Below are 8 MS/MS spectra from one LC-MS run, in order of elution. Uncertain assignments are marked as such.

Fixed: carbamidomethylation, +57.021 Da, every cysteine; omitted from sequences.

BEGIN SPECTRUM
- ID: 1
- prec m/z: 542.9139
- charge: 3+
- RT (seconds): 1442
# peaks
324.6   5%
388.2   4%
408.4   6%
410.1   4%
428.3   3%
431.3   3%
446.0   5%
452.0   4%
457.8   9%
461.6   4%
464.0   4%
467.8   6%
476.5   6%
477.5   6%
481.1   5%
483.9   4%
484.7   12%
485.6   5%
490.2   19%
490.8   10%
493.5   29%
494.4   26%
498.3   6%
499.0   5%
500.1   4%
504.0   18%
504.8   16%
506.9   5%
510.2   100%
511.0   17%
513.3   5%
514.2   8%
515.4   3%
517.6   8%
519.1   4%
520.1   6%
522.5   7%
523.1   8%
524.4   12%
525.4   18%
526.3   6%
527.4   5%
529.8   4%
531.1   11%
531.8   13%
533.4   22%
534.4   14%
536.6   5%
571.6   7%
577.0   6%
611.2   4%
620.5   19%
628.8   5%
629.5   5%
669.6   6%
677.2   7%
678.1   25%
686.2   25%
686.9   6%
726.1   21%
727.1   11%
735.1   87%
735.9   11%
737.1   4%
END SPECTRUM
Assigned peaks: b4+ (388.2); precursor-H3PO4+++ (510.2); y13+++ (514.2); y4-H2O+ (533.4); y10++ (620.5); y11++ or b13-H3PO4++ (678.1); y12++ (735.1)
Best hit: SANDSTVHS[+79.9663]PFTKR (95%)
Bond coverage: 3 of 13; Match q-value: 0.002; Measured neutral mass: 1625.720 Da

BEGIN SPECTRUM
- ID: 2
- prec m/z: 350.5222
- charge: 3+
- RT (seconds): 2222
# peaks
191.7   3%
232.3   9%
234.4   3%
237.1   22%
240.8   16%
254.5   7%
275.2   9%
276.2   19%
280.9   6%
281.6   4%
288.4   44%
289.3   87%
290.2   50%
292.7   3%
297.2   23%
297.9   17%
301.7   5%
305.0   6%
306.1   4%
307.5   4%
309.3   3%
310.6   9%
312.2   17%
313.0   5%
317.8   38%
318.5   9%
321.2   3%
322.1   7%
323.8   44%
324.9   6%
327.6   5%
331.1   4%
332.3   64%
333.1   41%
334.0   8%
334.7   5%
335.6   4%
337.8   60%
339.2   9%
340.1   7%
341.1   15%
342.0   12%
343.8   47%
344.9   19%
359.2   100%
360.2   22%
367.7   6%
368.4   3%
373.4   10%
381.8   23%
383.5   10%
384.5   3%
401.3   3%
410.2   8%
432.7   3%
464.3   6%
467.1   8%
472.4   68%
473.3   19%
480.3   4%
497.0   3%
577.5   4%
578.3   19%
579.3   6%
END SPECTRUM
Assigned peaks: y4++ (237.1); b5-H3PO4++ (240.8); y2+ (288.4); b6-H3PO4++ (297.2); precursor-H3PO4+++ (317.8); y3+ (359.2); y3+ iso1 (360.2); b7++ (381.8); y4+ (472.4); y4+ iso1 (473.3); b5-H3PO4+ (480.3); b5+ (578.3); b5+ iso1 (579.3)
Best hit: GKS[+79.9663]PQLALR (95%)
Bond coverage: 3 of 8; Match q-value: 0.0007; Source protein: UBX domain-containing protein 6 (Ubxn6, Q99PL6); Measured neutral mass: 1048.545 Da

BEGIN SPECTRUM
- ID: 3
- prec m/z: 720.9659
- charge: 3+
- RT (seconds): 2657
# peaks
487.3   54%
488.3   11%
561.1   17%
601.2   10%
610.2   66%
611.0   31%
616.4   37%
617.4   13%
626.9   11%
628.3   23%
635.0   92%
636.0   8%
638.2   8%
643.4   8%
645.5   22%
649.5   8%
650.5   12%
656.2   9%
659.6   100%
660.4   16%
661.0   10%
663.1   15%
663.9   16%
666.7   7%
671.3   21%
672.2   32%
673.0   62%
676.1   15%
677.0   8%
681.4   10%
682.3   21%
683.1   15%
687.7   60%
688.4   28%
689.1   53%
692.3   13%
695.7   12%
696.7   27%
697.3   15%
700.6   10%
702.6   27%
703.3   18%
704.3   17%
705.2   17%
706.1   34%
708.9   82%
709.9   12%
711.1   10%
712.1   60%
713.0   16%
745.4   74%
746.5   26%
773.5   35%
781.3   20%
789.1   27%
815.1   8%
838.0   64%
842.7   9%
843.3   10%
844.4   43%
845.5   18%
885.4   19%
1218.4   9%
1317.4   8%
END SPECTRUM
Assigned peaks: y4+ (487.3); y4+ iso1 (488.3); b10++ or b11-H3PO4++ (610.2); y5+ (616.4); y5+ iso1 (617.4); precursor-H3PO4+++ (688.4); y12++ (702.6); b12++ (708.9); y6+ (745.4); y6+ iso1 (746.5); b13++ (773.5); b14-H3PO4++ (789.1); b14++ (838.0); y7+ (844.4); y7+ iso1 (845.5); b10+ (1218.4); b11+ (1317.4)
Best hit: AS[+79.9663]RVPS[+79.9663]SDEEVVEEPQSR (40%); alternatively AS[+79.9663]RVPSS[+79.9663]DEEVVEEPQSR (25%); alternatively ASRVPS[+79.9663]S[+79.9663]DEEVVEEPQSR (20%)
Source protein: 182 kDa tankyrase-1-binding protein (Tnks1bp1, P58871); Measured neutral mass: 2159.876 Da

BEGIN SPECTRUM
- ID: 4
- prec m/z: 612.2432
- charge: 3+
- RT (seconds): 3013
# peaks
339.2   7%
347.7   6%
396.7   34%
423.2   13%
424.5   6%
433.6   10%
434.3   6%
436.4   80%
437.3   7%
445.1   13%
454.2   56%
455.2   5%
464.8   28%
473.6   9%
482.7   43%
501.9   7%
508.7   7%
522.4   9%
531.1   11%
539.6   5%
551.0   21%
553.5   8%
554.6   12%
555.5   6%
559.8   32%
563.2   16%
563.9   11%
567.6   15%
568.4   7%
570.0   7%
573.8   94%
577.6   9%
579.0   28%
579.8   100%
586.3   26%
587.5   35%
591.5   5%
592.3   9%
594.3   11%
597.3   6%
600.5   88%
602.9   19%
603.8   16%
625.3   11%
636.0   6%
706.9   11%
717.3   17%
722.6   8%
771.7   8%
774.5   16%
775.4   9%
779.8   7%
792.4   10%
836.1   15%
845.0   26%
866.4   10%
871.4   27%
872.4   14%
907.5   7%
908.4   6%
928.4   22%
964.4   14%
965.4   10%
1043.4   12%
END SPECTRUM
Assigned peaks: b5++ (339.2); b6-H3PO4++ (347.7); b6++ (396.7); y3+ (423.2); b8-H3PO4++ (433.6); y7++ (436.4); b7-H2O++ (445.1); b7++ (454.2); y8++ (464.8); b8-H2O++ (473.6); b8++ (482.7); y9++ or b9-H2O++ (522.4); b9++ or b14-H3PO4+++ (531.1); b10++ (559.8); y4+ (586.3); b11++ (625.3); b12++ (706.9); y5+ (717.3); y13-H3PO4++ (722.6); y6+ (774.5); y6+ iso1 (775.4); b6+ (792.4); b14++ (845.0); b8-H3PO4+ (866.4); y7+ (871.4); y7+ iso1 (872.4); y8+ (928.4); b8+ (964.4); b8+ iso1 (965.4); y9+ or b9-H2O+ (1043.4)
Best hit: RHS[+79.9663]DTDDGPGMYFEK (85%); alternatively RHSDT[+79.9663]DDGPGMYFEK (15%)
Bond coverage: 9 of 14; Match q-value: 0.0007; Source protein: Cardiomyopathy-associated protein 5 (Cmya5, Q70KF4); Measured neutral mass: 1833.708 Da

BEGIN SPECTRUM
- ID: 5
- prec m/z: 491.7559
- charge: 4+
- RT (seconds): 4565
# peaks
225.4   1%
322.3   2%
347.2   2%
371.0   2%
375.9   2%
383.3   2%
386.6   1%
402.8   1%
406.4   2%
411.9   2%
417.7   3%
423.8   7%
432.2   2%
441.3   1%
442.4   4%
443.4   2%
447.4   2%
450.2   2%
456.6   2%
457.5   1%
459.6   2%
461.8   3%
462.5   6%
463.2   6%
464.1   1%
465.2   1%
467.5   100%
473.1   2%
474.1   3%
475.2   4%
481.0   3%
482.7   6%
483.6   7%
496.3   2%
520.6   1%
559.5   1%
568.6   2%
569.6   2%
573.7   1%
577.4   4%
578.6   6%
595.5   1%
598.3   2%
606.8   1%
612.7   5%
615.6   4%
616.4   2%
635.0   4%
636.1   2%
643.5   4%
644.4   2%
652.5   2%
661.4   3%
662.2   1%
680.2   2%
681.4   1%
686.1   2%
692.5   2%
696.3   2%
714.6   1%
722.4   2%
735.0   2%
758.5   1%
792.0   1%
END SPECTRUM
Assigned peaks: y3+ (383.3); b4-H2O+ (450.2); precursor-H3PO4++++ (467.5); b6-H3PO4+ (598.3); b12-H3PO4++ (612.7); y11++ (635.0); y5+ (643.5); y5+ iso1 (644.4); b12++ (661.4); b13-H3PO4++ (686.1)
Best hit: GRS[+79.9663]SLDLDKTPAFLHVK (55%); alternatively GRSS[+79.9663]LDLDKTPAFLHVK (45%)
Source protein: Nebulette (Nebl, Q0II04); Measured neutral mass: 1962.994 Da

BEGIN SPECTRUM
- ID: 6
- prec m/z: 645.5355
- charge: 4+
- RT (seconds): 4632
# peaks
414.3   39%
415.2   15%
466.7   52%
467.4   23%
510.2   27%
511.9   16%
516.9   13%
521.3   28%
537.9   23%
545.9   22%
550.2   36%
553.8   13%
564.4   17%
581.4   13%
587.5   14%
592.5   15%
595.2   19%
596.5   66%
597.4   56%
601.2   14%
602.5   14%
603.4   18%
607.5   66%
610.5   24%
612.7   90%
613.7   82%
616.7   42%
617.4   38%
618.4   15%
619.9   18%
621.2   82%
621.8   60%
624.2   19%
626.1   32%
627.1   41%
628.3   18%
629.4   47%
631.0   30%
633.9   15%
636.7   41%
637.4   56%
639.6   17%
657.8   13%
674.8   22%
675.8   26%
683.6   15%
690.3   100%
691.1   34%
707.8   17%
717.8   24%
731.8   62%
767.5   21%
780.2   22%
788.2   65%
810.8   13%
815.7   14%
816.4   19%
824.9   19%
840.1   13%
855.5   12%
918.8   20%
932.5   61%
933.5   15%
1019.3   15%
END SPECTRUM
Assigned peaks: b4-H3PO4+ (414.3); b4-H3PO4+ iso1 (415.2); b10-H3PO4++ (545.9); b14+++ (550.2); y10++ (616.7); precursor-H3PO4++++ (621.2); b11-H3PO4++ (626.1); b11++ (674.8); y17+++ (690.3); b12++ or b13-H3PO4++ (731.8); y7+ (932.5); y7+ iso1 (933.5); y8+ (1019.3)
Best hit: RSTS[+79.9663]PHDVDLCLVSPCEFSHR (70%); alternatively RS[+79.9663]TSPHDVDLCLVSPCEFSHR (20%); alternatively RST[+79.9663]SPHDVDLCLVSPCEFSHR (10%)
Source protein: Microtubule-associated protein 1S (Map1s, Q8C052); Measured neutral mass: 2578.113 Da

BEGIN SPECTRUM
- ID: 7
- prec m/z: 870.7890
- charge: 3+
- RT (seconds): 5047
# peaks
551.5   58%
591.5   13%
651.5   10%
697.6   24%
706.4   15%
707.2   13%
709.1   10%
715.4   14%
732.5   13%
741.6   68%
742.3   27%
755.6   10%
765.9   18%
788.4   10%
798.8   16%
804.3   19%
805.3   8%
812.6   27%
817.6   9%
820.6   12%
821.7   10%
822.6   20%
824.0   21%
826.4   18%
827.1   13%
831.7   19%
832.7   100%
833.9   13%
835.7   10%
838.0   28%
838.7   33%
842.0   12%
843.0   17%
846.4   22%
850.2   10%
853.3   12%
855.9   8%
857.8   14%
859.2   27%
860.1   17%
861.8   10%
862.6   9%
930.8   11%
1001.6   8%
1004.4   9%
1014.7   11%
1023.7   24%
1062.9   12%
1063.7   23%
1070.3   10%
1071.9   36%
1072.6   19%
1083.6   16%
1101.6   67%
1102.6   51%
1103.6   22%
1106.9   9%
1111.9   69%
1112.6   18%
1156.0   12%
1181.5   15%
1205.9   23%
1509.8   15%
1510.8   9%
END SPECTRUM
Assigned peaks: y11++ (551.5); b15-H3PO4++ (706.4); y7+ (732.5); y15++ (741.6); b7-H2O+ (742.3); b15++ (755.6); b16++ or y24+++ (804.3); b18-H3PO4++ (827.1); b17++ (832.7); b8+ (859.2); b8+ iso1 (860.1); b10+ (1001.6); y10+ (1004.4); b23-H3PO4++ (1070.3); y22++ (1071.9); y11-H2O+ (1083.6); y11+ (1101.6); y11+ iso1 (1102.6); b11-NH3+ (1112.6); y24++ (1205.9); b15+ (1509.8); b15+ iso1 (1510.8)
Best hit: AETS[+79.9663]PPPVAAKPVALPGSQGTSLNLK (90%); alternatively AET[+79.9663]SPPPVAAKPVALPGSQGTSLNLK (5%)
Bond coverage: 9 of 25; Source protein: Cordon-bleu protein-like 1 (Cobll1, Q3UMF0); Measured neutral mass: 2609.345 Da

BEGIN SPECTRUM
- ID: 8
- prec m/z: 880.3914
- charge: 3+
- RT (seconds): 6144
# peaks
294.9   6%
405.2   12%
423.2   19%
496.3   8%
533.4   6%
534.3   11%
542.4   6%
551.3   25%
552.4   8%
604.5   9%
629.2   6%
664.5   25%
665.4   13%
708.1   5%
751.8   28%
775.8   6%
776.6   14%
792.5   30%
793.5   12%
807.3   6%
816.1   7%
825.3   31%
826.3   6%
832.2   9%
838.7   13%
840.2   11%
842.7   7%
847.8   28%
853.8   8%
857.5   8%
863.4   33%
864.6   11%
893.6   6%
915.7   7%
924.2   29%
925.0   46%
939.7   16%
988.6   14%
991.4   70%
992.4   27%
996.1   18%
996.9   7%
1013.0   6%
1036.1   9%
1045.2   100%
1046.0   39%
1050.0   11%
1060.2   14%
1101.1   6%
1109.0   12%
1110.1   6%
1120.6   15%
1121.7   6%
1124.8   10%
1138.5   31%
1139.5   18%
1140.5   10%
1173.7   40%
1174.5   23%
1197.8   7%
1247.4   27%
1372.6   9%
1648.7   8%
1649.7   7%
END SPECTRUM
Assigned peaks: y3-H2O+ (405.2); y3+ (423.2); y4-H2O+ (533.4); y4-NH3+ (534.3); y4+ (551.3); y4+ iso1 (552.4); b11-H2O++ (604.5); y5+ (664.5); y5+ iso1 (665.4); y11++ (708.1); b14-H3PO4++ (775.8); y6+ (792.5); y6+ iso1 (793.5); y13++ or b14++ (825.3); b15-H3PO4++ (840.2); precursor-H3PO4+++ (847.8); y7+ (863.4); b9-H3PO4+ (893.6); b16++ (924.2); b17-H3PO4++ (939.7); b17++ (988.6); b9+ (991.4); b9+ iso1 (992.4); b18-H3PO4++ (996.1); b18-H2O++ (1036.1); b18++ (1045.2); b19-H3PO4++ (1060.2); b19++ (1109.0); y9+ (1120.6); y9+ iso1 (1121.7); b20-H3PO4++ (1124.8); b10+ (1138.5); b10+ iso1 (1139.5); b20++ (1173.7); b21++ (1247.4); b12+ (1372.6); y13+ or b14+ (1648.7)
Best hit: [-17.0265]-QAQRGSS[+79.9663]NVFSM[+15.9949]FEQAQIQEFK (45%); alternatively [-17.0265]-QAQRGS[+79.9663]SNVFSM[+15.9949]FEQAQIQEFK (40%); alternatively [-17.0265]-QAQRGSSNVFS[+79.9663]M[+15.9949]FEQAQIQEFK (15%)
Source protein: Myosin regulatory light chain 2, atrial isoform (Myl7, Q9QVP4); Measured neutral mass: 2638.152 Da

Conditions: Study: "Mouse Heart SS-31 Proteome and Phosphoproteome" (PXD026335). Derived from Mus musculus. Experimental condition: material: heart; extract: phosphopeptide enrichment (Fe-IMAC); method: LTQ Orbitrap Velos, CID ion trap MS/MS. Enzymatic digestion was performed using trypsin. The peptide ions were fragmented by CID. MS2 resolution: low (0.5 m/z tolerance).